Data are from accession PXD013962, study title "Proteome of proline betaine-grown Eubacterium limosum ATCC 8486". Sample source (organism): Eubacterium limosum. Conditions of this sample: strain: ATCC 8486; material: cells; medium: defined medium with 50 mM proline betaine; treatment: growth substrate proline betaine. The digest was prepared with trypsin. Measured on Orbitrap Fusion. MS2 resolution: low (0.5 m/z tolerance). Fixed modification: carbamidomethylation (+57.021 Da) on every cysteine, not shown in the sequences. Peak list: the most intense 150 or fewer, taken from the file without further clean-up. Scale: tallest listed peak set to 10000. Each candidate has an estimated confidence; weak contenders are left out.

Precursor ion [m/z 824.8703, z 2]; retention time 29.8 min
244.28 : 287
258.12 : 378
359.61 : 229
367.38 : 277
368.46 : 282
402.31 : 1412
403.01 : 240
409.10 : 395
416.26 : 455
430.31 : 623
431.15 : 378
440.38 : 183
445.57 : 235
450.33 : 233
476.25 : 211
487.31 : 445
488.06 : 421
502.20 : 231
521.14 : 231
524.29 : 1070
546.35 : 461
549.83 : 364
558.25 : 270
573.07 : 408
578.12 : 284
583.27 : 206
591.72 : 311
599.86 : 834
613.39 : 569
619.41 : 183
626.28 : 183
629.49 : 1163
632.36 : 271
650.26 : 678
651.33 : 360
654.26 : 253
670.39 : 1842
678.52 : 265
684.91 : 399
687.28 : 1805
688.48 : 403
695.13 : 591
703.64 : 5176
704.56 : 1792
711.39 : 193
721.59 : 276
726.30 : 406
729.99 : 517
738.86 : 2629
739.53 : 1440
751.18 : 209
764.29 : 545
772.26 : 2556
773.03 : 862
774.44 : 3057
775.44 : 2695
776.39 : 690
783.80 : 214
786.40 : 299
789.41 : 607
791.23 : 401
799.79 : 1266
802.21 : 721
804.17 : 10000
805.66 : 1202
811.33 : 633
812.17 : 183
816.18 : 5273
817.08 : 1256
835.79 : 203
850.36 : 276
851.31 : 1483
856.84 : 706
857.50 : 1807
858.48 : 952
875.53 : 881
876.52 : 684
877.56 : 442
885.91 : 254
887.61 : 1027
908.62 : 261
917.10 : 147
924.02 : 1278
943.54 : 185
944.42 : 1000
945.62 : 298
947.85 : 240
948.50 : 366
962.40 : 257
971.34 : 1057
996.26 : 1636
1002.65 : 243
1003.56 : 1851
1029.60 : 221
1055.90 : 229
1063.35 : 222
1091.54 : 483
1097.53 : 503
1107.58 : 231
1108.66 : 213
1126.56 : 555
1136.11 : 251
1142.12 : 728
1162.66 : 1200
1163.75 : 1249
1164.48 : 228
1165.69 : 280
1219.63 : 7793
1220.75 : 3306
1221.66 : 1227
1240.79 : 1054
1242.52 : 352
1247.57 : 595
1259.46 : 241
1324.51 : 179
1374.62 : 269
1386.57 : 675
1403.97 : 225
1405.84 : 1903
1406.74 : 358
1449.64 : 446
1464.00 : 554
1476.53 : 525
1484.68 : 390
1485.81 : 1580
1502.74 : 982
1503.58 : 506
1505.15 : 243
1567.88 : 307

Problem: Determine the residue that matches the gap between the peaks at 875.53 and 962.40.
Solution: A gap of 86.87 fits serine (S), residue mass 87.03.

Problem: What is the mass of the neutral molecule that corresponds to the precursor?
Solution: Computed: 1647.726 Da. Method: (m/z − 1.00728) × 2.

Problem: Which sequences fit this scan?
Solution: ATAWGCDLSYDYVK
Estimated confidence: 99%

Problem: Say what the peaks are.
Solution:
1219.63,y10
816.18,prec-18^2+
703.64,y11^2+
1220.75,y10 iso1
774.44,y6
738.86,y12^2+
1405.84,y11
670.39,y5-17
857.50,b8-18
687.28,y5
402.31,a4
1162.66,y9
629.49,b6-18
524.29,y4
1240.79,b11
887.61,y7
944.42,b9-18
1502.74,b13
858.48,b8-18 iso1
875.53,b8
430.31,b4
1503.58,b13 iso1
487.31,b5
1484.68,b13-18
1406.74,y11 iso1
244.28,b3
962.40,b9
1002.65,y8
1107.58,b10-18